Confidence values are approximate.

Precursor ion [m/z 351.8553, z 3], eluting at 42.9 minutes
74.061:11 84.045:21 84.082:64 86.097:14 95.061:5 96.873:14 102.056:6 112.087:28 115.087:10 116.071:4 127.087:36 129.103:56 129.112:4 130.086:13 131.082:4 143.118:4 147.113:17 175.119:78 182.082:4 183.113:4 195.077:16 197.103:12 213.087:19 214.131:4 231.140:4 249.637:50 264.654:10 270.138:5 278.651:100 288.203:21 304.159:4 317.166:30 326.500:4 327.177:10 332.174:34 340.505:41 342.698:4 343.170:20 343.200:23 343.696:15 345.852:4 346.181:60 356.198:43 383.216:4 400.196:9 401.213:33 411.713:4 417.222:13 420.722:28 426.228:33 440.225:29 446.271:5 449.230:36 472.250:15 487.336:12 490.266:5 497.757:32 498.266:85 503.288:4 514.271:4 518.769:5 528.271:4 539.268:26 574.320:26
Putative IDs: {"(cam)-REGRPPER": 0.85, "something else": 0.15}
Modifications: carbamidomethylation on the N-terminus | Elemental formula: C42H72N18O14 | Theoretical neutral mass: 1052.5475 Da | Precursor mass error: -3.3 ppm | Intensity explained: 49% | Bond coverage: 7 of 7 | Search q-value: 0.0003 | Neutral mass: 1052.544 Da | Stretches of unproven order: none
Labelled peaks: 84.05 = imm(E-H2O); 102.06 = imm(E); 112.09 = imm(R-NH3); 129.11 = imm(R); 175.12 = y1; 214.13 = b1; 249.64 = y4(2+); 270.14 = b4-NH3(2+); 278.65 = b4(2+); 304.16 = y2; 327.18 = b5(2+); 343.17 = b2; 345.85 = prec-H2O(3+); 346.18 = prec-NH3(3+); 356.20 = y6(2+); 400.20 = b3; 401.21 = y3; 411.71 = y7-H2O(2+); 420.72 = y7(2+); 440.23 = b7(2+); 498.27 = y4; 539.27 = b4-NH3

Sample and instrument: Recorded for this sample: organism: Synechococcus; treatment: cyanophage infection. Proteins were digested with trypsin. Spectra were acquired by HCD fragmentation; the instrument was Q Exactive.